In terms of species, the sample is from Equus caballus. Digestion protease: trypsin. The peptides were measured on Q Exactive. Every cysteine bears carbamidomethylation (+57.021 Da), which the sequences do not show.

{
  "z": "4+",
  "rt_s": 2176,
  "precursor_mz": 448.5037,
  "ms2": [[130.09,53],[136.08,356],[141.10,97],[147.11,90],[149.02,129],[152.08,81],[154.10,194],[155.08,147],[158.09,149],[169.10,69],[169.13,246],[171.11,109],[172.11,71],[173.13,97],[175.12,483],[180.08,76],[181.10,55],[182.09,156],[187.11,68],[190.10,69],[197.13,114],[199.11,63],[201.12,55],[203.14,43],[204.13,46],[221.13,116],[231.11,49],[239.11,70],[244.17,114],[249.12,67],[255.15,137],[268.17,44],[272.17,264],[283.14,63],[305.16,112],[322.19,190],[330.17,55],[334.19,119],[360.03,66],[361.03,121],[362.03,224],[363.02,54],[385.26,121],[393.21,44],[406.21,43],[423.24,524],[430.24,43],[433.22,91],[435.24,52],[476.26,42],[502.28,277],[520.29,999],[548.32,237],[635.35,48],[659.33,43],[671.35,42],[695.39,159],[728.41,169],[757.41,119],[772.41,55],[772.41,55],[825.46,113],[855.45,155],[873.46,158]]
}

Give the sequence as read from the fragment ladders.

The precursor ion at m/z 448.5037 carries charge 4+, so its neutral mass is 1789.986 Da.

y series, read from the C-terminus, starting from water plus a proton (19.018):
y1 175.12: +156.10 = R
y2 322.19: +147.07 = F
y3 423.24: +101.05 = T
y4 520.29: +97.05 = P
Beyond the last y ion, up to the whole peptide (MH+): 1270.70 = an unresolved gap

Start at 1.007 (a proton) and follow the b series from the N-terminus:
b2 197.13: +196.12 = a mass that would fit P + V
b3 334.19: +137.06 = H
b4 435.24: +101.05 = T
b5 548.32: +113.08 = L/I
b6 635.35: +87.03 = S
b7 772.41: +137.06 = H
b8 873.46: +101.05 = T

Given the precursor mass, the b ion at 873.46 and the y ion at 520.29 break bonds that are 398.25 apart: an unresolved gap

Reading, N- to C-terminus: {196.12}HTLSHT{398.25}PTFR (unresolved stretches are given as masses). Read L as L or I.

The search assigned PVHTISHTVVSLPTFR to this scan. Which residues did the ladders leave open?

The gap of 196.12 is PV, calculated 196.121.
The gap of 398.25 is VVSL, calculated 398.253.
Total: 1789.984 Da calculated, 1789.986 Da from the precursor.

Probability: 0.99
Peak annotations:
y4	520.29
y3	423.24
y1	175.12
y4-18	502.28
a2	169.13
b5	548.32
y2	322.19
b8	873.46
b8-18	855.45
y1-17	158.09
b3	334.19
int TF-28	221.13
b2	197.13
y2-17	305.16
int PT-28	171.11
int IS-28	173.13
int HT	239.11
int VS-18	169.10
int VS	187.11
int TF	249.12
int PT	199.11
b7	772.41
int IS	201.12
int PT-18	181.10
b4	435.24
int TF-18	231.11
b6	635.35
y3-17	406.21